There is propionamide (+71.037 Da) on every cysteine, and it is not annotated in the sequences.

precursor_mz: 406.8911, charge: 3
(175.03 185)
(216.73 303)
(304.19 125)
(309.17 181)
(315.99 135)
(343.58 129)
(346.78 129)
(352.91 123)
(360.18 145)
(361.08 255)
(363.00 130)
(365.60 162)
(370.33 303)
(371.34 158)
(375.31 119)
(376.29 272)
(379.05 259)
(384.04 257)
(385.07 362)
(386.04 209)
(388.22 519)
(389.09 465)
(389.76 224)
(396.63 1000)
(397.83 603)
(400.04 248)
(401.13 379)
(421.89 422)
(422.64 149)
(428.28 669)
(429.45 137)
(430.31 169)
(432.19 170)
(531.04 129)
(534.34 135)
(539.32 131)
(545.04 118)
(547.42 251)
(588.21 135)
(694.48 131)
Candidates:
1. RASIPFDKER (0.99)
PTMs: none; Chemical formula: C53H87N17O16; Monoisotopic mass: 1217.6517 Da; Mass error: -0.2 ppm; Explained intensity: 33%; From protein: 3-oxoacyl-[acyl-carrier-protein] synthase 2 (fabF, A0A4P9C408); Residues: 215-224; Organism: Eubacterium maltosivorans; Neutral mass: 1217.651 Da; Residues whose order the peaks leave open: R1-I4
Fragment ions: 175.03 y1, 216.73 y3++, 304.19 y2, 396.63 y6++, 401.13 parent-H2O+++, 428.28 b4, 429.45 b4 isotope, 432.19 y3, 547.42 y4, 694.48 y5

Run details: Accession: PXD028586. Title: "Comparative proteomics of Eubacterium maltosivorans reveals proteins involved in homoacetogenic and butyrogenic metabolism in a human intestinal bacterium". Source species: Eubacterium maltosivorans. Sample conditions: material: cells; time: late exponential phase. Protein cleavage by trypsin. Spectra were acquired by CID fragmentation; the instrument was LTQ Orbitrap. Low-resolution MS/MS; allow 0.5 m/z on fragment masses.